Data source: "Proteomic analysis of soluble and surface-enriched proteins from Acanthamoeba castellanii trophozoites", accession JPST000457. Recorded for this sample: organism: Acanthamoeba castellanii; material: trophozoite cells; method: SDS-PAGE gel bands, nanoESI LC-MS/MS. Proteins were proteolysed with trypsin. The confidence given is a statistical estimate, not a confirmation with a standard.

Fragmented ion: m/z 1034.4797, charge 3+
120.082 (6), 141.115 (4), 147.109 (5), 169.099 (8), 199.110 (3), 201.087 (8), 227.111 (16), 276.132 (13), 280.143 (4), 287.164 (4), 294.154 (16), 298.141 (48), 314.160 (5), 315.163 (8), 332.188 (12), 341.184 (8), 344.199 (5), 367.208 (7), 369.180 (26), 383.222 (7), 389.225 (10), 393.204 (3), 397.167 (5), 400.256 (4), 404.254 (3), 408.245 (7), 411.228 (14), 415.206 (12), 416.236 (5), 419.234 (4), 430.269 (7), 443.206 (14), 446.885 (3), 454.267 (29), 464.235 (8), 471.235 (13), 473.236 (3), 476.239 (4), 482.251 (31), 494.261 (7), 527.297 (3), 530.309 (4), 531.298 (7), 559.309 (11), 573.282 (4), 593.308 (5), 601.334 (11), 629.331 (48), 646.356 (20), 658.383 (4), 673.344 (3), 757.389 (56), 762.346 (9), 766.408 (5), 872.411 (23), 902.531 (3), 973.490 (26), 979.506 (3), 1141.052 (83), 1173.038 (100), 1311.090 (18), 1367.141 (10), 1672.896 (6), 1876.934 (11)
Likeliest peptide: APEALFQPSFLGM(+15.99)ESAGIHETTYNSIM(+15.99)K [very likely]
Formula: C137H209N33O45S2
Precursor mass error: -11.2 ppm
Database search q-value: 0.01
Observed mass: 3100.417 Da
Order taken from the database: A1-P2, P8-E20, T22-N24, S25-I26
Peak labels: 1173.038 = y21++ | 1141.052 = y21-CH4SO++ | 757.389 = b7 | 298.141 = b3 | 629.331 = b6 | 482.251 = b5 | 454.267 = a5 | 369.180 = b4 | 973.490 = y8 | 872.411 = y7 | 294.154 = y2 | 411.228 = int(PEAL) | 276.132 = int(FQ) | 601.334 = a6 | 389.225 = y3-H2O | 1367.141 = y24++ | 201.087 = int(EA) | 341.184 = a4 | 464.235 = b5-H2O | 169.099 = b2 | 315.163 = int(NSI) | 494.261 = y4 | 430.269 = y4-CH4SO | 120.082 = F immonium | 147.109 = y1 | 476.239 = y4-H2O